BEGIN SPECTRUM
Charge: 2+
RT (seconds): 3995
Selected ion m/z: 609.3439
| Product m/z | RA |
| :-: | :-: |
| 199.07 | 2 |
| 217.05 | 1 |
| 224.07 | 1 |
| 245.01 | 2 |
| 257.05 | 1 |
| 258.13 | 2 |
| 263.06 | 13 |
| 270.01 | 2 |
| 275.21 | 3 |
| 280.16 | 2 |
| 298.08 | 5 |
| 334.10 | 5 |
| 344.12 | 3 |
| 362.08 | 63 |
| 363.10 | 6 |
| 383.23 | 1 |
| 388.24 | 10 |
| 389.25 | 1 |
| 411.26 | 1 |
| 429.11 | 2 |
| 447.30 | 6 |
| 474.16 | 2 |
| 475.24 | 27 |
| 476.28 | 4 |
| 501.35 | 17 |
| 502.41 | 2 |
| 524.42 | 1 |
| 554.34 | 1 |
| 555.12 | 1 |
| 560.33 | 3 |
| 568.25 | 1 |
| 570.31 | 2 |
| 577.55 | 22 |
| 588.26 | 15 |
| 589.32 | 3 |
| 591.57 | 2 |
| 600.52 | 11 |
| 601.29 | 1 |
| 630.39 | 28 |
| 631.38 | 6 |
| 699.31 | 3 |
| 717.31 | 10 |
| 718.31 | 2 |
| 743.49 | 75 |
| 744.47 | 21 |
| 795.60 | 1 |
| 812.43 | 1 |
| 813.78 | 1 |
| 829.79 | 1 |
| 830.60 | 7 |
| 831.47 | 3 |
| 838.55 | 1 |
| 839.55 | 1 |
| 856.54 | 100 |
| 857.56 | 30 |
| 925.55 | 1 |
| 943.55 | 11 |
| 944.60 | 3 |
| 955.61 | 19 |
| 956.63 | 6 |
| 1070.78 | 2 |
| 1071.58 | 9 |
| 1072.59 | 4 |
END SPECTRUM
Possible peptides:
  M[+15.9949]DVILELLQK	99%
Monoisotopic mass: 1216.6737 Da
Mass error: -0.4 ppm
Share of listed intensity explained: 88%
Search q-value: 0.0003
Order not shown by the fragments: none
Peak identities: 275.21 y2 | 388.24 y3 | 501.35 y4 | 630.39 y5 | 743.49 y6 | 856.54 y7 | 955.61 y8 | 1070.78 y9 | 263.06 b2 | 362.08 b3 | 475.24 b4 | 588.26 b5 | 717.31 b6 | 943.55 b8 | 1071.58 b9 | 344.12 b3-18 | 570.31 b5-18 | 699.31 b6-18 | 334.10 a3 | 447.30 a4 | 560.33 a5 | 600.52 prec-18^2+ | 363.10 b3 iso1 | 389.25 y3 iso1 | 476.28 b4 iso1 | 502.41 y4 iso1 | 589.32 b5 iso1 | 631.38 y5 iso1 | 718.31 b6 iso1 | 744.47 y6 iso1 | 857.56 y7 iso1 | 944.60 b8 iso1 | 956.63 y8 iso1 | 1072.59 b9 iso1

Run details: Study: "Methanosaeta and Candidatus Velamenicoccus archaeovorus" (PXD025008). Conditions of this sample: run type: fraction series; organism: Methanosaeta and Candidatus Velamenicoccus archaeovorus (enrichment culture); material: cells; medium: methanogenic medium with limonene as carbon source; fraction: gel slice 10. Cleavage enzyme: trypsin. Instrument used: LTQ Orbitrap Velos. Fragmentation used: CID. Fragment tolerance: 0.5 m/z.